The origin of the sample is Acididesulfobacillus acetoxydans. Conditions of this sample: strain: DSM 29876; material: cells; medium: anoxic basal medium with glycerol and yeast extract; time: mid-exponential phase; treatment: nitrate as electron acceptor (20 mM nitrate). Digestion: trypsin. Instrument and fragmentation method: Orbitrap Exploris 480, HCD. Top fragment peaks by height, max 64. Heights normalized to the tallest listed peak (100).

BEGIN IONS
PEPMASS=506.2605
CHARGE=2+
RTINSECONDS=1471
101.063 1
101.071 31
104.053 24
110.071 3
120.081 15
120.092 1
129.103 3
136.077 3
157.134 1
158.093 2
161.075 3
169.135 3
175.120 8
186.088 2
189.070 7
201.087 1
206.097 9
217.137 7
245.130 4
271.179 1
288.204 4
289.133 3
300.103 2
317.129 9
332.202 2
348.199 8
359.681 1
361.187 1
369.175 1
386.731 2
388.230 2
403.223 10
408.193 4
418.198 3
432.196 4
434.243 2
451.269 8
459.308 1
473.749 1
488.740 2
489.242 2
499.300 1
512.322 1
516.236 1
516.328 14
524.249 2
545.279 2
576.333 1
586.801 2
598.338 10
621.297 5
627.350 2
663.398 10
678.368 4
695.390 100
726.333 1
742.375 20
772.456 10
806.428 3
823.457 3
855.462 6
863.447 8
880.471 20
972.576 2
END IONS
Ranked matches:
#1 MGQPFYLR, almost certain
Molecular formula: C47H70N12O11S | Calculated mass: 1010.5008 Da | Error: +5.6 ppm | Explained intensity: 68% | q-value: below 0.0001 | Source protein: Elongation factor G (DEACI_2069, A0A8S0VWZ4) | Protein positions: 330-337 | Residues the ladder does not order: none
What each peak is: y5 (695.390); Imm-Q (101.071); Imm-M (104.053); y7 (880.471); Imm-F (120.081); y4 (598.338); b3 (317.129); y5^2 (348.199); y3 (451.269); y7-NH3 (863.447); y1 (175.120); b2 (189.070); internal PF-CO (217.137); internal PFY (408.193); internal PF (245.130); y5-NH3 (678.368); y2 (288.204); y6 (823.457); Imm-Y (136.077); a3 (289.133); y6-NH3 (806.428); a2 (161.075); internal GQ (186.088); y1-NH3 (158.093); b3-NH3 (300.103); y3-NH3 (434.243); y2-NH3 (271.179)
Looks chimeric with: LREIDDLFGGRVK/3 at m/z 506.62, with y4 (459.308); b4 (512.322); y5 (516.328); b5 (627.350); y6 (663.398); b6 (742.375); b7 (855.462)